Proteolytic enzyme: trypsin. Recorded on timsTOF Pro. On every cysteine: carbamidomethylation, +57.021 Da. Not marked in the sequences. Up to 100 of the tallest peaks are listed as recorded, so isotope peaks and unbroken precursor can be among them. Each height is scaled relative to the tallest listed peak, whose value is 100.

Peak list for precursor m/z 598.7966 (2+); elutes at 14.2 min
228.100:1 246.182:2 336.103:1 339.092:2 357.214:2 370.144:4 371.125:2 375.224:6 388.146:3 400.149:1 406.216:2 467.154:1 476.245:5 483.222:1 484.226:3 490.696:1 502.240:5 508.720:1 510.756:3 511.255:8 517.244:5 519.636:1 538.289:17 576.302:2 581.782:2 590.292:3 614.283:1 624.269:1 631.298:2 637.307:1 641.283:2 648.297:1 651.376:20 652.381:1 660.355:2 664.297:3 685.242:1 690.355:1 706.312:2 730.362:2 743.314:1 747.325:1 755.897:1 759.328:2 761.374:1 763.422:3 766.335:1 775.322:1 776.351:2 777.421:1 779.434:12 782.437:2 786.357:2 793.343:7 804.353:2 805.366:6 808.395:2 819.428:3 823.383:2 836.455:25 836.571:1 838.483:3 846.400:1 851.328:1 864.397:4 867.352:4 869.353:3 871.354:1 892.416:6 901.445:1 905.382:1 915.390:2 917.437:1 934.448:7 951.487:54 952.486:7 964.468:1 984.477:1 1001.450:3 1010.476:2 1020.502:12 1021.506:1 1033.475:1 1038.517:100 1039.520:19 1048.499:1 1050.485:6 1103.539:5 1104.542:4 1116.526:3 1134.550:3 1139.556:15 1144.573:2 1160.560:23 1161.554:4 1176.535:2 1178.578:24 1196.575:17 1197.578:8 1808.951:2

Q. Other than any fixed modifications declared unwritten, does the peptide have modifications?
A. Yes. Modification entry: deamidation on N4.

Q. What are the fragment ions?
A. 246.18 (y2), 375.22 (y3), 538.29 (y4), 651.38 (y5), 779.43 (y6), 836.46 (y7), 951.49 (y8), 476.25 (y8^2), 1038.52 (y9), 1139.56 (y10), 1050.49 (b10), 357.21 (y3-18), 819.43 (y7-17), 934.45 (y8-17), 1020.50 (y9-18), 510.76 (y9-18^2), 228.10 (b3-18), 400.15 (b5-18), 804.35 (b8-18), 388.15 (internal SN(+0.98)GQ), 652.38 (y5 13C), 952.49 (y8 13C), 1021.51 (y9-18 13C), 1039.52 (y9 13C)

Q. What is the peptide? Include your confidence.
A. GTSN(+0.98)GQLYEVK
Estimated confidence: 99%
Other candidates: none